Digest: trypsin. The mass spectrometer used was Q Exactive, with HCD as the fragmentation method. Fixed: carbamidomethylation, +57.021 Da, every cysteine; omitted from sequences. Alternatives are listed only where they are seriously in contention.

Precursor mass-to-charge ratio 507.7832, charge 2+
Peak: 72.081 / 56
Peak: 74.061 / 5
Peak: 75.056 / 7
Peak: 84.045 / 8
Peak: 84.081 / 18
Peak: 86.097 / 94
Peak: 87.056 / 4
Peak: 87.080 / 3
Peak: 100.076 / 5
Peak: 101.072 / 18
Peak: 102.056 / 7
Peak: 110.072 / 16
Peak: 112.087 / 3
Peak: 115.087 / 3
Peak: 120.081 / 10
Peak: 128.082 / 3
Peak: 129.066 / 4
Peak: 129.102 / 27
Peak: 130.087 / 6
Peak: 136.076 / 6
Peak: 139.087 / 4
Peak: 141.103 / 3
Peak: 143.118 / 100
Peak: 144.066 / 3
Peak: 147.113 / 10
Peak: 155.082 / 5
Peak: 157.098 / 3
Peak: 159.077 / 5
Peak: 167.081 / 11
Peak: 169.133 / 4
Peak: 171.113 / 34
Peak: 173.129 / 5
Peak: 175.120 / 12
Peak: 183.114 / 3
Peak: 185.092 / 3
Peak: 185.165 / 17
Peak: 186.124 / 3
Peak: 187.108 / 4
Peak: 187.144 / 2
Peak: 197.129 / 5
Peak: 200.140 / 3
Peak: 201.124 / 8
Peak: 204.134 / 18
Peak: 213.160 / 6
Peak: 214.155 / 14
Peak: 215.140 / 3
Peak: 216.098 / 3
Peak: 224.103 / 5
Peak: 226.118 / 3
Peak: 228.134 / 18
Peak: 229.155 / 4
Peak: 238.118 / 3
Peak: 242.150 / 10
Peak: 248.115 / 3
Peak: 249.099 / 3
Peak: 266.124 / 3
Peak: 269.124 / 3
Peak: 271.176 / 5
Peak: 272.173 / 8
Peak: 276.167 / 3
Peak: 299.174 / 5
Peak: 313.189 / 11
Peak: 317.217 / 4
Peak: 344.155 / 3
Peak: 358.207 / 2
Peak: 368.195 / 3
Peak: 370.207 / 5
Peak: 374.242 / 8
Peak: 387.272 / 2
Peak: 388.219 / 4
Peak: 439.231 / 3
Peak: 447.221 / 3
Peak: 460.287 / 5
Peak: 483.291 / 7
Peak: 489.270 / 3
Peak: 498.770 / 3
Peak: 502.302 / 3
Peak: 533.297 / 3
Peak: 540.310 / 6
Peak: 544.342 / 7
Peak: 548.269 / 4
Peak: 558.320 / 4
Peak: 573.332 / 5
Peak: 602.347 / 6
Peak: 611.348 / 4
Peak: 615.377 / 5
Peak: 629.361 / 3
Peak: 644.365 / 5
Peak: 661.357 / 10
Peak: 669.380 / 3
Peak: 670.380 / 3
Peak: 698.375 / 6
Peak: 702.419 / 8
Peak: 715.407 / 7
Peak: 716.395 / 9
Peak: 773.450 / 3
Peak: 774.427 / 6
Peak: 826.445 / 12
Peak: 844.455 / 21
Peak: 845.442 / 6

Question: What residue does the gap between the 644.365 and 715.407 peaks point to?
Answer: The match is alanine (A): gap 71.042, residue mass 71.037.

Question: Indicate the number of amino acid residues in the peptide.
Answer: Peptide length = 10 residues.

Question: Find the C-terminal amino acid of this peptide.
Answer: That is arginine (R).

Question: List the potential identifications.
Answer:
#1 AVEAAADVLR 0.99

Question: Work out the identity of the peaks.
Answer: a2 (143.118) | imm(L/I) (86.097) | imm(V) (72.081) | b2 (171.113) | y8 (844.455) | int. VL-CO (185.165) | y8-H2O (826.445) | y1 (175.120) | imm(E-H2O) (84.045) | y7 (715.407) | imm(E) (102.056) | y7-NH3 (698.375) | int. VL (213.160) | y6 (644.365) | y5 (573.332) | y2-NH3 (271.176) | imm(R-NH3) (112.087) | precursor-H2O 2+ (498.770) | y4 (502.302) | y7 2+ (358.207) | y3 (387.272)